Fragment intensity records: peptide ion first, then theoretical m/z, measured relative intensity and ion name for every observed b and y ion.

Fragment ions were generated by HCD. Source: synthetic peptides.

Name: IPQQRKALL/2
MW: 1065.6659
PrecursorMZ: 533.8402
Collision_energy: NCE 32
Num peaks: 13
132.1019 1 y1
211.1441 2 b2
245.1860 3 y2
411.7509 25 b7²⁺
428.7718 5 y7²⁺
468.2929 10 b8²⁺
477.2982 100 y8²⁺
600.4191 1 y5
728.4777 7 y6
751.4573 1 b6
822.4944 4 b7
856.5363 14 y7
953.5891 11 y8

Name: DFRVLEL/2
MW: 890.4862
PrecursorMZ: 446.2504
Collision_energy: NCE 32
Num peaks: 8
132.1019 97 y1
261.1445 4 y2
263.1026 5 b2
419.2037 59 b3
518.2722 72 b4
629.3981 21 y5
631.3562 91 b5
760.3988 100 b6

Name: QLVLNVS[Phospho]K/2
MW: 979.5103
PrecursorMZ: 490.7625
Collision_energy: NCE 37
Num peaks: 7
147.1128 100 y1
242.1499 57 b2
314.1112 34 y2
341.2183 24 b3
527.2225 18 y4
640.3066 28 y5
739.3750 16 y6

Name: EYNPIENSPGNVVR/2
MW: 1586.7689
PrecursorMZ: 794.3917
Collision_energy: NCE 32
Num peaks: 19
175.1190 16 y1
274.1874 12 y2
293.1132 24 b2
373.2558 5 y3
407.1561 14 b3
487.2987 2 y4
504.2089 5 b4
544.3202 6 y5
591.3173 43 y11²⁺
617.2930 2 b5
641.3729 83 y6
648.3387 5 y12²⁺
728.4050 43 y7
746.3356 2 b6
842.4479 72 y8
971.4905 100 y9
1084.5746 22 y10
1181.6273 95 y11
1295.6703 9 y12

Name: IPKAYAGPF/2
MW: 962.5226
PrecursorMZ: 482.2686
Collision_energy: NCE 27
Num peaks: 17
166.0863 6 y1
211.1441 5 b2
263.1390 54 y2
320.1605 16 y3
339.2391 1 b3
351.2027 1 b7²⁺
391.1976 5 y4
399.7291 8 b8²⁺
410.2762 2 b4
425.7265 100 y8²⁺
554.2609 3 y5
573.3395 5 b5
625.2980 4 y6
644.3766 12 b6
701.3981 62 b7
753.3930 23 y7
850.4457 100 y8

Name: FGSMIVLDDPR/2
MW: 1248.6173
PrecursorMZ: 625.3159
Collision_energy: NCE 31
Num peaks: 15
175.1190 3 y1
205.0972 7 b2
272.1717 100 y2
292.1292 19 b3
387.1987 4 y3
423.1697 6 b4
502.2256 4 y4
536.2537 5 b5
615.3097 17 y5
635.3221 2 b6
714.3781 33 y6
827.4622 16 y7
958.5026 4 y8
1045.5347 3 y9
1102.5562 5 y10

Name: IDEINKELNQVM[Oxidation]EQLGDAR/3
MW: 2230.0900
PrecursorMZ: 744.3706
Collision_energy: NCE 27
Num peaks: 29
175.1190 22 y1
181.0951 4 y3²⁺
229.1183 49 b2
246.1561 56 y2
358.1609 63 b3
361.1830 5 y3
418.2045 56 y4
468.2162 15 y8²⁺
471.2449 19 b4
531.2885 44 y5
599.3091 19 b10²⁺
638.8011 8 y11²⁺
648.8433 8 b11²⁺
659.3471 46 y6
695.3432 8 y12²⁺
713.3828 26 b6
722.3610 8 b12²⁺
788.3897 58 y7
842.4254 25 b7
880.9334 46 y15²⁺
935.4251 100 y8
937.4755 30 y16²⁺
955.5095 14 b8
993.4778 8 b17²⁺
1034.4935 40 y9
1059.5103 16 y18²⁺
1069.5524 18 b9
1197.6110 19 b10
1276.5950 17 y11

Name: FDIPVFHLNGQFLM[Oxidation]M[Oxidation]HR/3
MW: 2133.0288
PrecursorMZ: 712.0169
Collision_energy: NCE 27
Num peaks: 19
175.1190 2 y1
263.1026 30 b2
376.1867 7 b3
433.7042 2 y6²⁺
459.2133 2 y3
473.2395 1 b4
583.2657 2 y9²⁺
606.2487 2 y4
639.8077 2 y10²⁺
708.3372 9 y11²⁺
719.3327 3 y5
781.8714 11 y12²⁺
831.4056 6 y13²⁺
866.4011 3 y6
879.9320 100 y14²⁺
936.4740 9 y15²⁺
993.9875 6 y16²⁺
1165.5242 2 y9
1278.6082 2 y10

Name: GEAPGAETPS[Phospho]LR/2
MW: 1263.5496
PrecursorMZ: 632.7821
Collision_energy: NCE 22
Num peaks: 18
175.1190 1 y1
187.0713 9 b2
258.1085 11 b3
288.2030 2 y2
355.1612 3 b4
483.2198 6 b6
504.2315 100 y9²⁺
539.7501 25 y10²⁺
552.2542 6 y4
604.2714 1 y11²⁺
612.2624 4 b7
653.3018 6 y5
713.3101 3 b8
782.3444 5 y6
853.3815 3 y7
910.4030 4 y8
1007.4557 15 y9
1078.4929 2 y10